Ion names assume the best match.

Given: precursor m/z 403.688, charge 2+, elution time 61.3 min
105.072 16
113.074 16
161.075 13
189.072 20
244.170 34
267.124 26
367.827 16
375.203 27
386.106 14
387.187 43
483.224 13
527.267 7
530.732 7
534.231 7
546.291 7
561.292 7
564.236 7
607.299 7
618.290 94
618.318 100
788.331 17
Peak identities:
  161.075 a2
  189.072 b2
  244.170 y2
  375.203 y3
  561.292 y4
  618.318 y5
Candidate: GMGWMPK 98%
Modified residues: none | Bonds covered: 4 of 6 | From protein: Coronin (D915_002929, A0A4E0RC47) | Position in protein: 318-324 | Protein's organism: Fasciola hepatica

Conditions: The sample was taken from Fasciola hepatica. The sample: material: extracellular vesicles from excretory-secretory products; time: adult stage, 5 h culture; extract: gravity flow dialysis isolation. Digestion enzyme: trypsin.